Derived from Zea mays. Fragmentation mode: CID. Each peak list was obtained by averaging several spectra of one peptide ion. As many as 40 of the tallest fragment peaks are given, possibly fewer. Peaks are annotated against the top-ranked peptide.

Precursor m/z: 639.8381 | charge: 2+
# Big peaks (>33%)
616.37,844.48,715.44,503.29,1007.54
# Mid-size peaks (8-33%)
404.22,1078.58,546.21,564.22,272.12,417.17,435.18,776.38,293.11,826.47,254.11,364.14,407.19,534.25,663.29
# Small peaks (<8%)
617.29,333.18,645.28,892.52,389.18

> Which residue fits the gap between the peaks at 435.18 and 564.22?
Gap: 129.04 | Match: glutamate (E) | Residue mass: 129.04

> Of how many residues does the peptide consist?
12 amino acid residues.

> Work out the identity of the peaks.
y6: 616.37
y8: 844.48
y7: 715.44
y5: 503.29
y9: 1007.54
y4: 404.22
y10: 1078.58
b5-H2O: 546.21
b5: 564.22
b3: 272.12
b4-H2O: 417.17
b4: 435.18
b7: 776.38
internal YE: 293.11
y8-H2O: 826.47
b3-H2O: 254.11
internal AYE: 364.14
a4: 407.19
b6: 663.29
y3: 333.18
b6-H2O: 645.28

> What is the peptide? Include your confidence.
EAAYEVLVAASR
Confidence in the match: 0.99

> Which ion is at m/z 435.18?
m/z 435.18 is due to b4, that is, the first 4 residues (EAAY), charge 1+.

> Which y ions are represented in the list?
y3, y4, y5, y6, y7, y8, y9 and y10.

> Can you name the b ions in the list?
b3, b4, b5, b6 and b7.